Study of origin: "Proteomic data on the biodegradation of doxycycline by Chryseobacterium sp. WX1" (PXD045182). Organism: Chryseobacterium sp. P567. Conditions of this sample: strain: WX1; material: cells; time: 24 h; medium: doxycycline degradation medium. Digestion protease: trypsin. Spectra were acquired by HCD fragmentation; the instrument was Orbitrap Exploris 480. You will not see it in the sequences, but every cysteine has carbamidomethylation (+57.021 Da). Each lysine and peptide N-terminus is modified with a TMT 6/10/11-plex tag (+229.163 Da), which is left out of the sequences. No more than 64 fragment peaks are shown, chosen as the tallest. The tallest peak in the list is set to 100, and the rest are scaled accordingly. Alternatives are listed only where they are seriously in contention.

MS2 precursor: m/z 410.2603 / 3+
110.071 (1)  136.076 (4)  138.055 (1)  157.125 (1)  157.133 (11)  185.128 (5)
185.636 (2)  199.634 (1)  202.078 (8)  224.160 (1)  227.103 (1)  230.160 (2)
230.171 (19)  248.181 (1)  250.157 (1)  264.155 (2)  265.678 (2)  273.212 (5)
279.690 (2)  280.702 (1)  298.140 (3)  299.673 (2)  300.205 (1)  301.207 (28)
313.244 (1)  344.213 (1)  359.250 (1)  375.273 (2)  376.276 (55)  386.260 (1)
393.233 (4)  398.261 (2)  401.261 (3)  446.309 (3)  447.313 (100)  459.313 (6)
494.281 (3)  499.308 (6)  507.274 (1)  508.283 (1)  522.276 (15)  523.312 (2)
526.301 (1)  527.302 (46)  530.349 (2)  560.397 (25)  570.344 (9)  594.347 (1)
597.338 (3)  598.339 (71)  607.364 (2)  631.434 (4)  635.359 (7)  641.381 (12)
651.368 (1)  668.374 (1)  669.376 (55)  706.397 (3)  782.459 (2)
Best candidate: APEAALAK, probability 99%
Modified residues: only the fixed ones
Explained intensity: 83%
Cleavages seen: 7 of 7
From protein: TlpA family protein disulfide reductase (EU348_02095, A0A411DI17)
Peptide ends: one end was not made by the enzyme
Order not shown by the fragments: none
Marked peaks: [(157.13, "int(AL-CO)"), (185.13, "int(AL)"), (224.16, "y2(2+)"), (227.10, "int(PE)"), (230.17, "tag ion"), (273.21, "a1"), (280.70, "y3(2+)"), (298.14, "int(PEA)"), (301.21, "b1"), (359.25, "y1-NH3"), (376.28, "y1"), (398.26, "b2"), (447.31, "y2"), (499.31, "a3"), (527.30, "b3"), (560.40, "y3"), (570.34, "a4"), (598.34, "b4"), (631.43, "y4"), (641.38, "a5"), (651.37, "b5-H2O"), (669.38, "b5"), (782.46, "b6")]